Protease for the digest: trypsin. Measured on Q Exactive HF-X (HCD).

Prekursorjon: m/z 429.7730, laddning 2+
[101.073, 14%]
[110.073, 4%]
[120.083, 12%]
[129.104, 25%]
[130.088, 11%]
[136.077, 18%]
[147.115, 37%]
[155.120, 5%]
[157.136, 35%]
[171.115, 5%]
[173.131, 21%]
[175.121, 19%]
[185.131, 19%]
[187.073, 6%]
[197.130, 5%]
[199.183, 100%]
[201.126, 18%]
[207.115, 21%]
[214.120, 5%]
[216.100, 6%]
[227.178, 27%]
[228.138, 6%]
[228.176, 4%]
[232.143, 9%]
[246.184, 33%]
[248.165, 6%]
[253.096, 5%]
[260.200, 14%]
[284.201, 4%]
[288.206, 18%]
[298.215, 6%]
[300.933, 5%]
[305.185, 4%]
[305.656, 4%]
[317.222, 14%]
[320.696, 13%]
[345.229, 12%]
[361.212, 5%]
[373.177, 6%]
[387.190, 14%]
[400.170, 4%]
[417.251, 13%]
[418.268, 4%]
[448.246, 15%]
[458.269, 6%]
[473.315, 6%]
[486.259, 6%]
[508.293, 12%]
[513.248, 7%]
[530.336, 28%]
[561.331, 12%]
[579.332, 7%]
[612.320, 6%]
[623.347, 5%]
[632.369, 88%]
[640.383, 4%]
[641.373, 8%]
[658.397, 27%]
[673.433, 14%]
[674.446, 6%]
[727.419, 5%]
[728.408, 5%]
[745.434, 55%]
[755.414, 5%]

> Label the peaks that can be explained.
{"147.115": "y1", "246.184": "y2", "361.212": "y3", "448.246": "y4", "561.331": "y5", "632.369": "y6", "227.178": "b2", "298.215": "b3", "129.104": "y1-H2O", "130.088": "y1-NH3", "199.183": "a2", "157.136": "IA-CO internal", "173.131": "LS-CO internal", "185.131": "IA internal", "201.126": "LS internal", "387.190": "ALSD internal"}

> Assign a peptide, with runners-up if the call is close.
LIALSDVK
Match confidence: near certain
Probably mixed in: LFHDVPAYIGR (3+), giving y1 175.121, y2 232.143, y3 345.229, y4 508.293, y5 579.332, b5 612.320